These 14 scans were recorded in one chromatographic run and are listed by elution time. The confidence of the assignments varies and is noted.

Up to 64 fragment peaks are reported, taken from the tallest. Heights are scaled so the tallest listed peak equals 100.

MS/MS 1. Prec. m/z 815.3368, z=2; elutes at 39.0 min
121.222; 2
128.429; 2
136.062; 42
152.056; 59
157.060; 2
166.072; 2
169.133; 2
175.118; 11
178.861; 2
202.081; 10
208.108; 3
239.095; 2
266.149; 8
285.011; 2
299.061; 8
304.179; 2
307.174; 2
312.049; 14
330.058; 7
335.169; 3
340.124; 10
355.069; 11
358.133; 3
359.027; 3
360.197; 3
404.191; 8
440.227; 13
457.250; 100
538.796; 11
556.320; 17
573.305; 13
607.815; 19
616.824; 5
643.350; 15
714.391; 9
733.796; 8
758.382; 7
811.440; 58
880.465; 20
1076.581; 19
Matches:
* NSSS[Phospho]PVS[Phospho]PASVPGQR (prob. 70%)
* NSS[Phospho]SPVS[Phospho]PASVPGQR (prob. 25%)
Positional isomers that this scan does not fully resolve.
Marked peaks for the leading candidate: 175.118 y1; 202.081 b2; 358.133 b4-H3PO4; 360.197 y3; 440.227 y4-NH3; 457.250 y4; 538.796 y11-H3PO4^2; 556.320 y5; 643.350 y6; 714.391 y7; 811.440 y8; 880.465 y9-H3PO4; 1076.581 y11-H3PO4

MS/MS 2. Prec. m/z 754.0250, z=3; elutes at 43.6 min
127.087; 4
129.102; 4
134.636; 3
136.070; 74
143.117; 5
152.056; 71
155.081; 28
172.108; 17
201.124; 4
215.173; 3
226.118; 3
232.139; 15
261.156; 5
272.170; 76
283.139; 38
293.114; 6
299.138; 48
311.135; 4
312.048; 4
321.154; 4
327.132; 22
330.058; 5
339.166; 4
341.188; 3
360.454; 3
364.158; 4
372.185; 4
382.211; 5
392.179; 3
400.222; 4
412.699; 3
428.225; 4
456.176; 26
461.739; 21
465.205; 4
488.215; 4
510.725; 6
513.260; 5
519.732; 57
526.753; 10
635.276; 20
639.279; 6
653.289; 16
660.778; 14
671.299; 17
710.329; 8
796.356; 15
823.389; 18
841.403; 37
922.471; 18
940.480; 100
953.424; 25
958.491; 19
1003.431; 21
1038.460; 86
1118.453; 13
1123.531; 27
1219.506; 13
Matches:
* VAPGPSSGSTPGQVPGSSALSS[Phospho]PR (prob. 80%)
* VAPGPSSGSTPGQVPGSSALS[Phospho]SPR (prob. 5%)
Positional isomers that this scan does not fully resolve.
Marked peaks for the leading candidate: 127.087 int(PG-CO); 143.117 a2; 155.081 int(PG); 201.124 int(LS); 226.118 int(APG); 272.170 y2; 283.139 int(PGQ); 339.166 int(PGPS); 341.188 y3-H3PO4; 428.225 y4-H3PO4; 510.725 y10-H2O^2; 519.732 y10^2; 639.279 y5; 653.289 y13-NH3^2; 710.329 y6; 823.389 b10-H2O; 841.403 b10; 940.480 y10-H3PO4; 1038.460 y10; 1123.531 b13

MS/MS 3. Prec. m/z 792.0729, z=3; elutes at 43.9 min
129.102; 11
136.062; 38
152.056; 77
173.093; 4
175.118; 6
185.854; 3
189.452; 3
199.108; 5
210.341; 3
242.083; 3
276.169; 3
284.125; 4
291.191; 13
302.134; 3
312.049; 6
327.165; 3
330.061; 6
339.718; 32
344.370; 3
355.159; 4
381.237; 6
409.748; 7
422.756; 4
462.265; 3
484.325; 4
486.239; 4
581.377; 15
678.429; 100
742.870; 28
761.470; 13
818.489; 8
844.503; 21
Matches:
* EATAQKPTGSVGSTVTT[Phospho]PPPLVR (prob. 85%)
Bonds covered: 6 of 22; Stretches of unproven order: E1-T3, A4-S10, V11-T17, P20-V22
Marked peaks: 173.093 a2; 175.118 y1; 199.108 int(PT); 284.125 b3-H2O; 291.191 y5^2; 302.134 b3; 339.718 y6^2; 355.159 b4-H2O; 381.237 y7-H3PO4^2; 484.325 y4; 486.239 b10^2; 581.377 y5; 678.429 y6; 761.470 y7-H3PO4

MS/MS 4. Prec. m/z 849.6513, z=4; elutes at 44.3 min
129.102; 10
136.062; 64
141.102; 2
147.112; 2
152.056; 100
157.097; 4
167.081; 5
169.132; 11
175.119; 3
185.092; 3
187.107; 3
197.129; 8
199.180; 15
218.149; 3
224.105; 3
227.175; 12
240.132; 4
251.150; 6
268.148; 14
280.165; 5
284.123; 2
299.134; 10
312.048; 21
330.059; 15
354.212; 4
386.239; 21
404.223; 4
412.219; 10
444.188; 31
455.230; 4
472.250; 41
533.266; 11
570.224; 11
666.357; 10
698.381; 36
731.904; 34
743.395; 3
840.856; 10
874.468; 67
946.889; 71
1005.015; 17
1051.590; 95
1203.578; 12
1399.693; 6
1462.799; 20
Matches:
* ATS[Phospho]PLC[Carbamidomethyl]TSTASMVSSSPSTPSNIPQKPSQPAAK (prob. 45%)
* ATSPLC[Carbamidomethyl]TSTAS[Phospho]MVSSSPSTPSNIPQKPSQPAAK (prob. 15%)
* ATSPLC[Carbamidomethyl]TS[Phospho]TASMVSSSPSTPSNIPQKPSQPAAK (prob. 10%)
* AT[Phospho]SPLC[Carbamidomethyl]TSTASMVSSSPSTPSNIPQKPSQPAAK (prob. 5%)
Positional isomers that this scan does not fully resolve.
Marked peaks for the leading candidate: 129.102 y1-H2O; 147.112 y1; 218.149 y2; 240.132 int(PAA); 299.134 int(PSN); 354.212 int(PQK); 386.239 y4; 412.219 int(PSNI); 666.357 int(PQKPSQ); 698.381 y7; 731.904 y14^2; 874.468 y17^2; 1005.015 y20^2; 1051.590 y10; 1462.799 y14

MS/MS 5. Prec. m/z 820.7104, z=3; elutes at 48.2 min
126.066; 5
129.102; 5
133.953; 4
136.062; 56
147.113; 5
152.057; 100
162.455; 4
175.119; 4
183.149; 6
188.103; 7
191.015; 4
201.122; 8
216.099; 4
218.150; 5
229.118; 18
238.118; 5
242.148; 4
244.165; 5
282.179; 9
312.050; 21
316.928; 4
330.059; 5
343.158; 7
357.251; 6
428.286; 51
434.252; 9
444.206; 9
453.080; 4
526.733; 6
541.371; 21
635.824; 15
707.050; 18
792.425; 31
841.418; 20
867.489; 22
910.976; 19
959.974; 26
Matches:
* LDNTPAS[Phospho]PPRS[Phospho]PAEPNDIPIAK (prob. 90%)
Bonds covered: 9 of 21; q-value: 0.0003; Stretches of unproven order: L1-D2, P5-S7, P8-E14, P15-D17, P19-I20
Marked peaks: 129.102 y1-H2O; 147.113 y1; 188.103 int(NT-CO); 201.122 a2; 216.099 int(NT); 218.150 y2; 229.118 b2; 282.179 int(PIA); 343.158 b3; 428.286 y4; 434.252 y8^2; 444.206 b4; 541.371 y5; 792.425 y15-H3PO4^2; 841.418 y15^2; 867.489 y8; 959.974 y18-H3PO4^2

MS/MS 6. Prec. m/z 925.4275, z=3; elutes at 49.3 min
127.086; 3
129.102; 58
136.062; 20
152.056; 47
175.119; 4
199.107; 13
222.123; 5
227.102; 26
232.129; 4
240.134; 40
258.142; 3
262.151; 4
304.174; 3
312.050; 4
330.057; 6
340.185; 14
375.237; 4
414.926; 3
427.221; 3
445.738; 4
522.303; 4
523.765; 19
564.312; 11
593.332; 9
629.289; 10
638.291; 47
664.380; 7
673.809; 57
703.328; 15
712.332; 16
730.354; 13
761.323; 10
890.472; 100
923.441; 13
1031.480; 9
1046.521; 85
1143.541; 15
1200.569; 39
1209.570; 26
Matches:
* EKPELSEPSHLNGPS[Phospho]SDPEAAFLSR (prob. 25%)
* EKPELS[Phospho]EPSHLNGPSSDPEAAFLSR (prob. 25%)
* EKPELSEPSHLNGPSS[Phospho]DPEAAFLSR (prob. 25%)
* EKPELSEPS[Phospho]HLNGPSSDPEAAFLSR (prob. 15%)
Positional isomers that this scan does not fully resolve.
Marked peaks for the leading candidate: 175.119 y1; 240.134 b2-H2O; 258.142 b2; 262.151 y2; 340.185 int(PEL); 375.237 y3; 427.221 int(PELS); 445.738 y8^2; 522.303 y4; 593.332 y5; 664.380 y6; 890.472 y8

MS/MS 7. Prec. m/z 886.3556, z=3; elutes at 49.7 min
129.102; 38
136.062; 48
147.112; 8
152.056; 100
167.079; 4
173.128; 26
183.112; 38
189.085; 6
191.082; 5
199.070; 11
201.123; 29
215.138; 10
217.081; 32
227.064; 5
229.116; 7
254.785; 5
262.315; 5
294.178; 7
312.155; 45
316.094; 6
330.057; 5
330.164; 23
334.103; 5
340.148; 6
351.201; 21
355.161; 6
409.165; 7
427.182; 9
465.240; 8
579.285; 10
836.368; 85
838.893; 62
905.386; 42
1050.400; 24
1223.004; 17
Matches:
* ISELDSMMSESDNSKS[Phospho]PC[Carbamidomethyl]NNGFK (prob. 85%)
Bonds covered: 9 of 22; Stretches of unproven order: I1-S2, L4-D5, S6-S16, P17-C18
Marked peaks: 129.102 y1-H2O; 147.112 y1; 173.128 a2; 183.112 b2-H2O; 189.085 int(SE-CO); 199.070 int(SE-H2O); 201.123 b2; 217.081 int(SE); 229.116 int(LD); 294.178 y2; 312.155 b3-H2O; 316.094 int(DSM-H2O); 330.164 b3; 334.103 int(DSM); 351.201 y3; 465.240 y4; 579.285 y5; 836.368 y7; 905.386 y8-H3PO4; 1050.400 y18^2

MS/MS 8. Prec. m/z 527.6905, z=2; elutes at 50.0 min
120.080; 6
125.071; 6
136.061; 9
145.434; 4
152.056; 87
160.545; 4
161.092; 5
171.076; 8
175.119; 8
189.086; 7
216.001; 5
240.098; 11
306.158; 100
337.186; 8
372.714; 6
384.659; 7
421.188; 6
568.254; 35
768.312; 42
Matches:
* STS[Phospho]MFDMR (prob. 98%)
Bonds covered: 5 of 7; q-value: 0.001; Stretches of unproven order: S1-T2, S3-M4
Marked peaks: 120.080 imm F; 161.092 a2; 171.076 b2-H2O; 175.119 y1; 189.086 b2; 306.158 y2; 384.659 y6-H3PO4^2; 421.188 y3; 568.254 y4; 768.312 y6-H3PO4

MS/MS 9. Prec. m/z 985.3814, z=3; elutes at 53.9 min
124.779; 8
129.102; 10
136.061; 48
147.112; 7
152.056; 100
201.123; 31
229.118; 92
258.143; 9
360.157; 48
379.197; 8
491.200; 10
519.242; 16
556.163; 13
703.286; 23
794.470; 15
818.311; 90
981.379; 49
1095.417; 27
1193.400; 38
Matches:
* VEMMSEAALNGNGDDLNNYDS[Phospho]DDQEK (prob. 90%)
Bonds covered: 6 of 25; Stretches of unproven order: V1-E2, S5-N17, N18-D22, D23-E25
Marked peaks: 129.102 y1-H2O; 147.112 y1; 201.123 a2; 229.118 b2; 258.143 y2-H2O; 360.157 b3; 491.200 b4; 519.242 y4; 703.286 y6-H3PO4; 818.311 y7-H3PO4; 981.379 y8-H3PO4; 1095.417 y9-H3PO4; 1193.400 y9

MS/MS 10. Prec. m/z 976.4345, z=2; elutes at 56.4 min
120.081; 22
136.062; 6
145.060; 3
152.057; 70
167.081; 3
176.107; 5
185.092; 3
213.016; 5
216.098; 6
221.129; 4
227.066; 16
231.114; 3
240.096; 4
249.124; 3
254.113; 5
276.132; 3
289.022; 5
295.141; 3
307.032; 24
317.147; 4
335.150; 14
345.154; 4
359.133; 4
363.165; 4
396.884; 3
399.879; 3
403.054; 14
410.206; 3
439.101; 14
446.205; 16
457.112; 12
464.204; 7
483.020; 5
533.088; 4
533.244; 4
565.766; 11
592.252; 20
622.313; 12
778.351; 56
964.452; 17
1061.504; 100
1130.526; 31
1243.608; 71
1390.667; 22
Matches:
* FTSGAFLS[Phospho]PSVSVQEC[Carbamidomethyl]R (prob. 99%)
Bonds covered: 6 of 16; Stretches of unproven order: F1-T2, S3-S8, S10-V11, S12-V13, Q14-E15, C16-R17
Marked peaks: 120.081 imm F; 145.060 int(SG); 167.081 int(PS-H2O); 185.092 int(PS); 216.098 int(SGA); 221.129 a2; 231.114 b2-H2O; 249.124 b2; 317.147 int(TSGA); 335.150 y2; 363.165 int(SGAF); 446.205 b5-H2O; 565.766 y10-H3PO4^2; 592.252 y4; 622.313 y11-H3PO4^2; 778.351 y6; 964.452 y8; 1061.504 y9; 1130.526 y10-H3PO4; 1243.608 y11-H3PO4

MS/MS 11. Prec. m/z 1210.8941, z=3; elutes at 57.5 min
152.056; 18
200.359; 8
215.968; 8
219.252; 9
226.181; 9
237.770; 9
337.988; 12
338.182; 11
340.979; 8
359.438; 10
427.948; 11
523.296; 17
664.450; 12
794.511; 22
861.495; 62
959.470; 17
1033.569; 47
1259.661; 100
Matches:
* SRIPS[Phospho]PLQPEMQGTPDDEPSEPEPSPSTLIYR (prob. 50%)
* S[Phospho]RIPSPLQPEMQGTPDDEPSEPEPSPSTLIYR (prob. 10%)
Positional isomers that this scan does not fully resolve.
Marked peaks for the leading candidate: 338.182 y2; 523.296 b5-H3PO4; 861.495 b8-H3PO4; 959.470 b8; 1033.569 y9; 1259.661 y11

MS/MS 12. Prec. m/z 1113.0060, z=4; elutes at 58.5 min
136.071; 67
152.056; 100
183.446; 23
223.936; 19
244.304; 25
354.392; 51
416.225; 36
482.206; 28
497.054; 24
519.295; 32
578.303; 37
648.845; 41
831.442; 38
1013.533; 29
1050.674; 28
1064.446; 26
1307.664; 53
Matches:
* NENLQLGPLGRDPPQEC[Carbamidomethyl]STFSPTDSGEEPGQLS[Phospho]PGVQFQR (prob. 40%)
* NENLQLGPLGRDPPQEC[Carbamidomethyl]STFS[Phospho]PTDSGEEPGQLSPGVQFQR (prob. 10%)
Positional isomers that this scan does not fully resolve.
Marked peaks for the leading candidate: 416.225 y7^2; 578.303 y4; 831.442 y7; 1013.533 y9-H3PO4; 1307.664 b12

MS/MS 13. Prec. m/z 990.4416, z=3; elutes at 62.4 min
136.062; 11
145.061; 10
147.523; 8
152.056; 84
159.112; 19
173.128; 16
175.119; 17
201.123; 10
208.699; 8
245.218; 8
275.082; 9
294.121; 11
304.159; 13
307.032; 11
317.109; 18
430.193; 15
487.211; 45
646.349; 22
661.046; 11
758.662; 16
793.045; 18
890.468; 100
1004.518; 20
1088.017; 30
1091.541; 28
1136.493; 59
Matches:
* SLTTEC[Carbamidomethyl]HLLDS[Phospho]PGLNC[Carbamidomethyl]SNPFTQLER (prob. 50%)
* SLTT[Phospho]EC[Carbamidomethyl]HLLDSPGLNC[Carbamidomethyl]SNPFTQLER (prob. 15%)
* SLT[Phospho]TEC[Carbamidomethyl]HLLDSPGLNC[Carbamidomethyl]SNPFTQLER (prob. 15%)
Positional isomers that this scan does not fully resolve.
Marked peaks for the leading candidate: 173.128 a2; 175.119 y1; 201.123 b2; 304.159 y2; 646.349 y5; 890.468 y7; 1004.518 y8; 1091.541 y9

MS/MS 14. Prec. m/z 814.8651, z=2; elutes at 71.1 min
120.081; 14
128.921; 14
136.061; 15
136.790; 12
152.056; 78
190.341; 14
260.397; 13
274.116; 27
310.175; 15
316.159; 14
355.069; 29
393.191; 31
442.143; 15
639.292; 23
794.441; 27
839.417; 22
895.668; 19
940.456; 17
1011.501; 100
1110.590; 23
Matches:
* GFS[Phospho]FVATSIAEEYK (prob. 90%)
Bonds covered: 5 of 13; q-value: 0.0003; Stretches of unproven order: G1-V5, S8-I9, A10-E12, Y13-K14
Marked peaks: 120.081 imm F; 274.116 b3-H3PO4; 310.175 y2; 639.292 y5; 839.417 y7; 940.456 y8; 1011.501 y9

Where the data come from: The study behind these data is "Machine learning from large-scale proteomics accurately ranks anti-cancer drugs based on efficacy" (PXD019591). Species sampled: Homo sapiens. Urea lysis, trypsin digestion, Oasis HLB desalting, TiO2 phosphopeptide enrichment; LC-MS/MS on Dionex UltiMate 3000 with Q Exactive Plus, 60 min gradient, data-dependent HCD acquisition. The digesting enzyme was trypsin. Instrument of acquisition: Q Exactive Plus.